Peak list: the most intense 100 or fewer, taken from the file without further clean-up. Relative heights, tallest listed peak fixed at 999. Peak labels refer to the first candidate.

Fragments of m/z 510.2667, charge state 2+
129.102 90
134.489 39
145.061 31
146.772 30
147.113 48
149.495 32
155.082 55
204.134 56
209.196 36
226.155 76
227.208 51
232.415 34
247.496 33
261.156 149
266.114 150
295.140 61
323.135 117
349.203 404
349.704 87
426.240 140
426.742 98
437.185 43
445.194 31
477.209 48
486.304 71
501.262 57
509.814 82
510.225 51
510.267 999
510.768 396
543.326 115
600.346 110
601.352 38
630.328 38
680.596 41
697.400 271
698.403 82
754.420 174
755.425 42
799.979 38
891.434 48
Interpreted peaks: 147.113 y1 +K, 204.134 y2 +G, 261.156 y3 +G, 486.304 y5 +PK, 543.326 y6 +G, 600.346 y7 +G, 697.400 y8 +P, 349.203 y8(2+), 754.420 y9 +G, 426.240 y10(2+) +P, 266.114 b3 +[Gln->pyro-Glu]-QGP, 323.135 b4 +G, 477.209 b6 +PG, 129.102 y1-H2O, 295.140 a4, 501.262 p-H2O(2+), 510.267 p(2+), 155.082 int. GP, 226.155 int. PK, 349.704 y8(2+)+i, 426.742 y10(2+)+i, 510.768 p(2+)+i, 601.352 y7+i, 698.403 y8+i, 755.425 y9+i
Possible identities:
1) [Gln->pyro-Glu]-QGPGPGGPKGGK 0.99
Modified residues: cyclisation to pyroglutamate on the N-terminus | Formula: C44H70N14O14 | Theoretical neutral mass: 1018.5196 Da | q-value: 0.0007 | Species: Homo sapiens

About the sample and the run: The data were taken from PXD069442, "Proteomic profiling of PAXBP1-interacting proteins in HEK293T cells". Sample source (organism): Homo sapiens. Recorded for this sample: strain: HEK293T; material: cells; extract: in-gel tryptic digest of gel slices. The digest was prepared with trypsin. Fragmentation by HCD; spectra measured on Orbitrap Fusion.